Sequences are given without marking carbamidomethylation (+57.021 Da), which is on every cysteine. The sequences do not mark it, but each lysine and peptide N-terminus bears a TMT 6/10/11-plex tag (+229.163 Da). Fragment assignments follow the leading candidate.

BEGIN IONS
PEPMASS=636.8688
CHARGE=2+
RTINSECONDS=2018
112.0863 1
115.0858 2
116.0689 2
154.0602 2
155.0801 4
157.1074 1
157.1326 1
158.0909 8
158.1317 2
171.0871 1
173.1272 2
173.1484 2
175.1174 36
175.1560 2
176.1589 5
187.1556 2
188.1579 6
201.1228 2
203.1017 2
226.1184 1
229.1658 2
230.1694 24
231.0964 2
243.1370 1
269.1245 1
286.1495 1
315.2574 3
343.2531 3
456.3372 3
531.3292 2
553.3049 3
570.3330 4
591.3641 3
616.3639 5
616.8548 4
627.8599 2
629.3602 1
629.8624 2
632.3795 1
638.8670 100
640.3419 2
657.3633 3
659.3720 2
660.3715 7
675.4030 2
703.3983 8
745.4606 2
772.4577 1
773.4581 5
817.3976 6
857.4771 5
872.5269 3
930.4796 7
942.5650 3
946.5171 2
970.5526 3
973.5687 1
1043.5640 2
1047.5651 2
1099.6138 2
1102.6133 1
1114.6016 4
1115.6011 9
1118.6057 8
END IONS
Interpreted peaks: 112.0863 is imm(R-17) | 157.1074 is y1-18 | 158.0909 is y1-17 | 175.1174 is y1 | 230.1694 is tag ion | 286.1495 is y2-17 | 315.2574 is a1 | 343.2531 is b1 | 456.3372 is b2 | 553.3049 is y5-17 | 570.3330 is y5 | 616.3639 is b3 | 627.8599 is prec-18^2 | 640.3419 is y6-17 | 657.3633 is y6 | 675.4030 is a4 | 703.3983 is b4 | 817.3976 is y7 | 857.4771 is b6 | 930.4796 is y8 | 942.5650 is a7 | 970.5526 is b7
Best match: LLCSPGLQR
Assignment confidence: very strong
Runners-up: -
Chemical formula: C52[13C]4H98N15[15N]O15S; Explained intensity: 39%; Cleavages seen: 7 of 8; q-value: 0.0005; Source protein: Mitochondrial transcription termination factor (HaLaN_09976, A0A699Z508); Residues: 133-141; Neutral mass: 1271.723 Da

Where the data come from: Sample conditions: organism: Haematococcus pluvialis; material: extracellular vesicles from culture medium; treatment: high light (350 µmol/m2/s) and sodium acetate (45 mM) stress; extract: exosome protein extraction kit, tryptic peptides; method: TMT labelling, HPLC fractionation, LC-MS/MS. The protein sample was treated with trypsin for digestion.